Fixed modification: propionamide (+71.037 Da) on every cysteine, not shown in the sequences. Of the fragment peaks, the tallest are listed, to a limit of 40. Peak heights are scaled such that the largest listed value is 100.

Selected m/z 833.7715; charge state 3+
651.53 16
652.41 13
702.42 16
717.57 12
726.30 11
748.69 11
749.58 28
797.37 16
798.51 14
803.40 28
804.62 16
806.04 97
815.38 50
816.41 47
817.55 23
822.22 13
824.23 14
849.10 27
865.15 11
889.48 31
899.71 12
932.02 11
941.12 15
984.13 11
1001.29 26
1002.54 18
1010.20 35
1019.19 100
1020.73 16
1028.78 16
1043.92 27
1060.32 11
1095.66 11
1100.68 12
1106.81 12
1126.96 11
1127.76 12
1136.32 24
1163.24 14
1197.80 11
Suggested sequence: DIAYPVMVLPINAWLTTDDPVR
Confidence in the match: high, 90%
Other contenders: n/a
Molecular formula: C115H179N27O33S
Precursor error: +1.9 ppm
Intensity explained: 47%
Cleavages seen: 8 of 21
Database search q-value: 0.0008
Observed mass: 2498.293 Da
Peak annotations:
651.53 16 ?
652.41 13 ?
702.42 16 y6
717.57 12 ?
726.30 11 ?
748.69 11 ?
749.58 28 y13²⁺
797.37 16 ?
798.51 14 ?
803.40 28 y7
804.62 16 ?
806.04 97 y14²⁺
815.38 50 ?
816.41 47 ?
817.55 23 ?
822.22 13 ?
824.23 14 ?
849.10 27 b15²⁺
865.15 11 ?
889.48 31 b8
899.71 12 b16²⁺
932.02 11 ?
941.12 15 ?
984.13 11 ?
1001.29 26 ?
1002.54 18 ?
1010.20 35 y18-H2O²⁺
1019.19 100 y18²⁺
1020.73 16 ?
1028.78 16 ?
1043.92 27 ?
1060.32 11 ?
1095.66 11 ?
1100.68 12 y19²⁺
1106.81 12 ?
1126.96 11 ?
1127.76 12 ?
1136.32 24 y20²⁺
1163.24 14 b21²⁺
1197.80 11 ?

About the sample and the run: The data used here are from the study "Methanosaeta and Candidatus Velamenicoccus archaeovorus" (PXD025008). The sample: run type: fraction series; organism: Methanosaeta and Candidatus Velamenicoccus archaeovorus (enrichment culture); material: cells; medium: methanogenic medium with limonene as carbon source; fraction: gel slice 10. Protein digestion was performed with trypsin. Instrument: LTQ Orbitrap Velos; fragmentation: CID. Fragment m/z values are accurate only to about 0.5.